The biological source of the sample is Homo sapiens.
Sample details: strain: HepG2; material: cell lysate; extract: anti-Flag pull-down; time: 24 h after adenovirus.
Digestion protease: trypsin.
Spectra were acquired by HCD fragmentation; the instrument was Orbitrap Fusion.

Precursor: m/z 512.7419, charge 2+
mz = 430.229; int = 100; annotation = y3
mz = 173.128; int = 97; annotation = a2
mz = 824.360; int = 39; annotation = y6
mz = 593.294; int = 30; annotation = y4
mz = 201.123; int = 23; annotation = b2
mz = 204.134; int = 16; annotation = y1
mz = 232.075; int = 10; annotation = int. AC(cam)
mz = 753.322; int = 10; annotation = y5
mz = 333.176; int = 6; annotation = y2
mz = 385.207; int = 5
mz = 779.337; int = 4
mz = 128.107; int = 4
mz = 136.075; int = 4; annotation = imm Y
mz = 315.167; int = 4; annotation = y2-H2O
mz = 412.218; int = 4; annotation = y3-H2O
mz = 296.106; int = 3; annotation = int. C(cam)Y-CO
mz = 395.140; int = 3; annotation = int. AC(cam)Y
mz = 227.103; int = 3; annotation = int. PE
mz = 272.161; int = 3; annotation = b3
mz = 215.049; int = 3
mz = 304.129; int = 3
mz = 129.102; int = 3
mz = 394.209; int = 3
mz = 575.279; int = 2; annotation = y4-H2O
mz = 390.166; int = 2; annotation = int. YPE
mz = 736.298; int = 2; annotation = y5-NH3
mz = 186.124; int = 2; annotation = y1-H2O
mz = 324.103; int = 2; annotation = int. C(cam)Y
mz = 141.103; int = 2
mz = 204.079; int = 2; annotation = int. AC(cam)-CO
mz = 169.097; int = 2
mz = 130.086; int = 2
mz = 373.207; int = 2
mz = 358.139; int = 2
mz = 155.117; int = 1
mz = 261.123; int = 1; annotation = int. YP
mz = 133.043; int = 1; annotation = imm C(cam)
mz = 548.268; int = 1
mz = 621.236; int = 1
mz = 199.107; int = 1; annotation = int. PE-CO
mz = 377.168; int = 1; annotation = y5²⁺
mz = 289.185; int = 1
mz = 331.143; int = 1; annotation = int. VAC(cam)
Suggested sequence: TVAC(cam)YPEK(cam) (weak) or TVAC(cam)YPE(cam)K (very weak)
Positional isomers that this scan does not fully resolve.
Neutral mass: 1023.469 Da